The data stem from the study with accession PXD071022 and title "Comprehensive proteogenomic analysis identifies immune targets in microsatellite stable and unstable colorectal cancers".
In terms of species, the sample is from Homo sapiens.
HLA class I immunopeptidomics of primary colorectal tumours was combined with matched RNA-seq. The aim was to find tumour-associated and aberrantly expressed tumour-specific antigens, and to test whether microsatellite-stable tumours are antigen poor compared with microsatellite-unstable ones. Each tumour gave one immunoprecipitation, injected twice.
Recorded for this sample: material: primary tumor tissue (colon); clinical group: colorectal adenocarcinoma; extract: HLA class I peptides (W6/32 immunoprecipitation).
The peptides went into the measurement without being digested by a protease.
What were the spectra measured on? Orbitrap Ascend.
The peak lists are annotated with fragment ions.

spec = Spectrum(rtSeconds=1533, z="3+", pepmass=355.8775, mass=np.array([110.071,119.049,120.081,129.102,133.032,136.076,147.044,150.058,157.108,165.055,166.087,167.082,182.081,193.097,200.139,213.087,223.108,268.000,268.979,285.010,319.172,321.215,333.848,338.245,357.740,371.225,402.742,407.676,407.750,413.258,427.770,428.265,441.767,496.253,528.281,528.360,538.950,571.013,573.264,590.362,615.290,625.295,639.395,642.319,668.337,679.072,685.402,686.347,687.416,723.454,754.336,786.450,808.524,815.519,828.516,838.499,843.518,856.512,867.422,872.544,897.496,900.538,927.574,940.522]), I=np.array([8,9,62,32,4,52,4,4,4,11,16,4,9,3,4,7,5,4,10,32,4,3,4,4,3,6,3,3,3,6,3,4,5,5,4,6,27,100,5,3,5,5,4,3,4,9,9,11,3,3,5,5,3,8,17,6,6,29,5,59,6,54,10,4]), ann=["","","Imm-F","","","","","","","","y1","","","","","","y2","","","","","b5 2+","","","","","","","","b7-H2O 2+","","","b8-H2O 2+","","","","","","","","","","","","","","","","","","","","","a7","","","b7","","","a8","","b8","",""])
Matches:
1. RKSLRTTGF [90%]
PTMs: none | Molecular formula: C46H80N16O13 | Precursor error: +1.5 ppm | Cleavages seen: 3 of 8 | Precursor neutral mass: 1064.611 Da | Order taken from the database: R1-R5
Probable second peptide in the scan: AKLEERTGY, charge 3, m/z 356.19; its peaks: y1 182.081, b2 200.139, y4 496.253, y5 625.295, y6 754.336, y7 867.422